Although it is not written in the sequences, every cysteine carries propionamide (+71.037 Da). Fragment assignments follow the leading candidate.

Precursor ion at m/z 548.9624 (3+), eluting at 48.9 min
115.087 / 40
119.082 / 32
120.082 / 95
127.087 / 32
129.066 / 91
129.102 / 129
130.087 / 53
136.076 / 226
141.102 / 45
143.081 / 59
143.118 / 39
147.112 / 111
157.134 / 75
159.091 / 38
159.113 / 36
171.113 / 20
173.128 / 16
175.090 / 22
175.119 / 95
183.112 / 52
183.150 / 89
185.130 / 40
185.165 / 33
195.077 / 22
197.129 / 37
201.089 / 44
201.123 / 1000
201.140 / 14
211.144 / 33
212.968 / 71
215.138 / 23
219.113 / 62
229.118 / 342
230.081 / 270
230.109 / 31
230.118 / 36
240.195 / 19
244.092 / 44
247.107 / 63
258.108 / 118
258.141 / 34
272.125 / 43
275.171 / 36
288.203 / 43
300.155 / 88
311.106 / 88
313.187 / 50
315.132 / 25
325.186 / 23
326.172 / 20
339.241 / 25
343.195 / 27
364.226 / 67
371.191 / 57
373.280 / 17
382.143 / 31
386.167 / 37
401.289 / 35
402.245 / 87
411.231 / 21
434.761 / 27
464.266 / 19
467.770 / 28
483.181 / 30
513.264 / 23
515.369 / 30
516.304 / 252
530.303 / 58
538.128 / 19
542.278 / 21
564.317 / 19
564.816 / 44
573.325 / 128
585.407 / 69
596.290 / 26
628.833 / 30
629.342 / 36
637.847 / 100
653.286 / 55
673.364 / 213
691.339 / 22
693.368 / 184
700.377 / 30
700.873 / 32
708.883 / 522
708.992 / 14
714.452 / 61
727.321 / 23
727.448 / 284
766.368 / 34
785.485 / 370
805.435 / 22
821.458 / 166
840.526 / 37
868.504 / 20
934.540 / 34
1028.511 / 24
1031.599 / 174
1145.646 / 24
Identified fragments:
y1 +R 175.119
y4 +GLG 402.245
y5 +Q 530.303
y6 +Y 693.368
y7 +K 821.458
y7(2+) 411.231
y8 +I 934.540
y9 +P 1031.599
y9(2+) 516.304
y10 +N 1145.646
y10(2+) 573.325
y11(2+) +E 637.847
y12(2+) +A 673.364
y13(2+) +A 708.883
b2 +DL 229.118
b3 +A 300.155
b4 +A 371.191
y10-17(2+) 564.816
y11-18(2+) 628.833
y13-17(2+) 700.377
a2 201.123
a4 343.195
internal AA-28 115.087
internal AA 143.081
internal GL-28 143.118
internal LA-28 157.134
internal GL 171.113
internal PI-28 183.150
internal LA 185.130
internal AE 201.089
internal PI 211.144
internal EN 244.092
internal AAE 272.125
internal AEN 315.132
internal NPI 325.186
internal PIK 339.241
internal AAEN 386.167
Imm-Y 136.076
y13-17(2+) iso1 700.873
Match: DLAAENPIKYQGLGR
Estimated confidence: 0.99
Mods: none; Theoretical neutral mass: 1643.8631 Da; Mass error: +1.4 ppm; Intensity explained: 58%; Bond coverage: 11 of 14; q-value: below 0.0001; Protein: Mitochondrial chaperone BCS1 (BCS1L, Q5E9H5); Location: 292-306; Precursor neutral mass: 1643.865 Da; Order taken from the database: D1-L2, G12-G14
Probably mixed in: YM[+15.9949]AEALLLR (2+), giving y2 288.203, b2 311.106, b3 382.143, y3 401.289, y5 585.407, y6 714.452, y7 785.485

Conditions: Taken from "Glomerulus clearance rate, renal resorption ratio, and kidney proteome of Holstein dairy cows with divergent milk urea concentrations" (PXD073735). The sample derives from Bos taurus. Sample details: strain: German Holstein; material: kidney cortex and medulla; medium: total mixed ration, 15% crude protein. Protease used: trypsin. MS instrument: Q Exactive HF.